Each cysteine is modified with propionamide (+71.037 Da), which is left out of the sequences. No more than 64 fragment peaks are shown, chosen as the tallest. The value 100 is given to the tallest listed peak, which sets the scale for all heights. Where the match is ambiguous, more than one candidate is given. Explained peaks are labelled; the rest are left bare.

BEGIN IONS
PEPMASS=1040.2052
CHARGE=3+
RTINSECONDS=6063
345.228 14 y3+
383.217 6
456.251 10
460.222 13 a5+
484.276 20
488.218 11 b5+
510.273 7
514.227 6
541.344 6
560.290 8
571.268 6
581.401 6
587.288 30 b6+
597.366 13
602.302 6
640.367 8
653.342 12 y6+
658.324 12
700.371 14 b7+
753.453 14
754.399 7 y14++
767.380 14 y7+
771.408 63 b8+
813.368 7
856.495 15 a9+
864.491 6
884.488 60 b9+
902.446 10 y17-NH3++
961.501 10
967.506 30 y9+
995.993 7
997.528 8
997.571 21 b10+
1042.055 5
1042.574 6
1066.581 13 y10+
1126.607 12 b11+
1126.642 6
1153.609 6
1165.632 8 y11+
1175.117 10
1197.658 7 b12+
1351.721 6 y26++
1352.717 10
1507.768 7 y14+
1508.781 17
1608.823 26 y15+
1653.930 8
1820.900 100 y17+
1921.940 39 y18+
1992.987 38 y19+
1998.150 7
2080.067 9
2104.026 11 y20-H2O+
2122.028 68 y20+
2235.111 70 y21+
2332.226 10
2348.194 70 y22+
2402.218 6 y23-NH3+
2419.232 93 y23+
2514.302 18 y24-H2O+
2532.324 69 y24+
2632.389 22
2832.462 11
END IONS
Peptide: MGVEAVIALLEATPDTPACVVSLNGNHAVR
Probability correct: 0.99
Modified residues: only the fixed ones
Formula: C134H224N38O43S2
Theoretical neutral mass: 3117.5951 Da
Error: -0.4 ppm
Share of listed intensity explained: 77%
Bond coverage: 18 of 29
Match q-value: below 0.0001
Taxon: Homo sapiens
Precursor neutral mass: 3117.594 Da
Order not fixed by the main ion series: M1-E4, P14-D15, P17-C19, S22-L23, G25-H27, A28-R30

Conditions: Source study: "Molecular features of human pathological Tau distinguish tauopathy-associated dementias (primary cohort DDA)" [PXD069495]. The sample derives from Homo sapiens. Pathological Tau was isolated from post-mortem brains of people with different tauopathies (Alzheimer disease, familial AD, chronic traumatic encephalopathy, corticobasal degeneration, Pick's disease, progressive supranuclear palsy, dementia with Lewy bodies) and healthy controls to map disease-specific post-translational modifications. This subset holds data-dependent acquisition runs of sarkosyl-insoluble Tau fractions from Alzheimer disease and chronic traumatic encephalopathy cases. Protease for the digest: trypsin. Instrument = timsTOF Pro.